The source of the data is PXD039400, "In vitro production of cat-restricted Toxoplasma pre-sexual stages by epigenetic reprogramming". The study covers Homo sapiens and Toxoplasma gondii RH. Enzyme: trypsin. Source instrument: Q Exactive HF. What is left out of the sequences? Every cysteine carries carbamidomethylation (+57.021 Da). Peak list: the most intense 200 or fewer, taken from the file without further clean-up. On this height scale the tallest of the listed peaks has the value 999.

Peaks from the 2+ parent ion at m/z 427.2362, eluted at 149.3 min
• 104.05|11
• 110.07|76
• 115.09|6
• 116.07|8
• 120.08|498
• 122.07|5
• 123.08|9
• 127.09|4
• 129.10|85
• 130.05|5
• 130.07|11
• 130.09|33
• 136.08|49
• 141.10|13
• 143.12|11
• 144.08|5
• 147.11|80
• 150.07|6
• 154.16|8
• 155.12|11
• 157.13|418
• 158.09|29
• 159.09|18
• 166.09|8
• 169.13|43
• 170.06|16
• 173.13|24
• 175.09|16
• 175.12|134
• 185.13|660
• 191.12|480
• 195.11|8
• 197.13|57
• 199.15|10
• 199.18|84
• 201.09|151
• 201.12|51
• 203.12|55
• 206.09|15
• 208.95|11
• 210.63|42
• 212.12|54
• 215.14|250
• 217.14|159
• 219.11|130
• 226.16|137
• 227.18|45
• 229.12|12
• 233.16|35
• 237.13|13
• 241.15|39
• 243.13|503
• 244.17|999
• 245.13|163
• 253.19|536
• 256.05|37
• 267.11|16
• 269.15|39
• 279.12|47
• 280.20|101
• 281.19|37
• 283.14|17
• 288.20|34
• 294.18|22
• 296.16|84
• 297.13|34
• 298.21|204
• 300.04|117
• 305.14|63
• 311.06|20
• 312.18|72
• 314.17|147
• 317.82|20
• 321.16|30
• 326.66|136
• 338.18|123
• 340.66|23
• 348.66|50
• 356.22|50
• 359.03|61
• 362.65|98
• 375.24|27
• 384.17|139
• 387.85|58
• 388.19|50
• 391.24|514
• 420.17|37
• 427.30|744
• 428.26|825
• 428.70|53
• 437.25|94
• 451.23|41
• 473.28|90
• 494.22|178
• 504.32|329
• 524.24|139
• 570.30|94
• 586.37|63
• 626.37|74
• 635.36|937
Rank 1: AFMLFPK
Estimated confidence: 99%
Other contenders: nothing close
Modified residues: none; Formula: C43H64N8O8S; Theoretical neutral mass: 852.4568 Da; Error: +1.2 ppm; Cleavages seen: 5 of 6; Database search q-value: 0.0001; From protein: Delta-aminolevulinic acid dehydratase (BN1205_057160, B9QJ12); Protein's organism: Toxoplasma gondii; Measured neutral mass: 852.458 Da; Order not fixed by the main ion series: A1-F2
Labelled peaks:
y1	147.11
y2	244.17
y3	391.24
y4	504.32
y5	635.36
b2	219.11
y1-H2O	129.10
y1-NH3	130.09
y2-H2O	226.16
a2	191.12
Imm-M	104.05
Imm-F	120.08